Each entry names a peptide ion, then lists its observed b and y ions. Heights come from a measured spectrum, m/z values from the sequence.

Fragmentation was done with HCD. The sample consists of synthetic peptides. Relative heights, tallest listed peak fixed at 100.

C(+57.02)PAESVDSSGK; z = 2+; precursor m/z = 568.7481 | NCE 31
147.113 13 y(1)+
204.134 25 y(2)+
258.091 23 b(2)+
291.166 20 y(3)+
329.128 68 b(3)+
378.198 45 y(4)+
458.170 26 b(4)+
488.733 89 y(10)++
493.225 35 y(5)+
545.202 4 b(5)+
592.294 22 y(6)+
644.271 3 b(6)+
679.326 88 y(7)+
759.298 10 b(7)+
808.368 63 y(8)+
879.405 100 y(9)+
976.458 28 y(10)+

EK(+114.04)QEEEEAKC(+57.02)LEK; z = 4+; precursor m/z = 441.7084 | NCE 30
147.113 80 y(1)+
275.139 4 y(4)++
276.155 36 y(2)+
339.186 24 y(5)++
372.188 21 b(2)+
374.705 99 y(6)++
389.239 26 y(3)+
439.226 42 y(7)++
500.246 16 b(3)+
503.747 82 y(8)++
545.595 9 y(12)+++
549.270 100 y(4)+
568.269 70 y(9)++
632.790 60 y(10)++
677.365 46 y(5)+
688.293 69 b(10)++
696.819 23 y(11)++
748.402 61 y(6)+
877.445 26 y(7)+
1006.487 8 y(8)+

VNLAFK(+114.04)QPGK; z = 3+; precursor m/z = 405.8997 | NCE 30
147.113 15 y(1)+
151.097 2 y(3)++
204.134 28 y(2)+
214.119 52 b(2)+
301.187 100 y(3)+
327.203 14 b(3)+
336.195 2 y(5)++
398.240 5 b(4)+
409.730 16 y(6)++
429.246 13 y(4)+
445.248 6 y(7)++
501.790 5 y(8)++
506.782 3 b(8)++
545.308 2 b(5)+
671.383 21 y(5)+
818.452 21 y(6)+
889.489 24 y(7)+
1012.557 1 b(8)+

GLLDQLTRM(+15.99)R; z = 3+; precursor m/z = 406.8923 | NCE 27
171.113 9 b(2)+
175.119 1 y(1)+
410.727 17 y(6)++
468.240 37 y(7)++
524.782 100 y(8)++

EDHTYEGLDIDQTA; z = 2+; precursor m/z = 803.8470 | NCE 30
191.103 61 y(2)+
319.161 11 y(3)+
382.136 24 b(3)+
434.188 4 y(4)+
473.201 6 b(8)++
483.183 29 b(4)+
530.715 25 b(9)++
587.257 4 b(10)++
644.770 9 b(11)++
646.247 19 b(5)+
759.323 4 b(13)++
775.289 43 b(6)+
832.311 30 b(7)+
945.395 37 b(8)+
1060.422 100 b(9)+
1173.506 24 b(10)+
1288.533 26 b(11)+
1416.591 8 b(12)+

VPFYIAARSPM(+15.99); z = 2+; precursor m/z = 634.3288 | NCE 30
197.128 44 b(2)+
263.106 15 y(2)+
344.197 28 b(3)+
350.138 7 y(3)+
381.202 2 y(7)++
462.734 2 y(8)++
503.279 2 b(9)++
506.239 11 y(4)+
507.260 23 b(4)+
536.268 2 y(9)++
577.276 37 y(5)+
584.795 66 y(10)++
620.344 8 b(5)+
648.313 100 y(6)+
691.381 3 b(6)+
761.397 83 y(7)+
918.520 4 b(8)+
924.461 77 y(8)+
1005.552 5 b(9)+
1071.529 49 y(9)+
1168.582 8 y(10)+

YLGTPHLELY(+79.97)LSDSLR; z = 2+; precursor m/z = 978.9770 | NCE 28
175.119 9 y(1)+
277.155 12 b(2)+
334.176 8 b(3)+
375.235 24 y(3)+
435.224 7 b(4)+
490.262 2 y(4)+
577.294 7 y(5)+
669.336 8 b(6)+
690.378 7 y(6)+
713.342 15 y(11)++
761.869 100 y(12)++
782.420 11 b(7)+
812.393 7 y(13)++
840.903 21 y(14)++
897.445 8 y(15)++
911.462 3 b(8)+
933.408 9 y(7)+
1024.546 3 b(9)+
1046.492 15 y(8)+
1175.534 14 y(9)+
1267.576 2 b(10)+
1288.618 26 y(10)+
1425.677 10 y(11)+
1522.730 21 y(12)+
1582.719 3 b(13)+
1680.799 2 y(14)+

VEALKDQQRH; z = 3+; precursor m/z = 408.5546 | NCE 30
156.077 23 y(1)+
229.118 25 b(2)+
312.178 8 y(2)+
406.212 44 y(6)++
440.236 8 y(3)+
462.754 35 y(7)++
498.273 100 y(8)++
562.794 77 y(9)++
568.295 23 y(4)+
683.322 61 y(5)+
811.417 33 y(6)+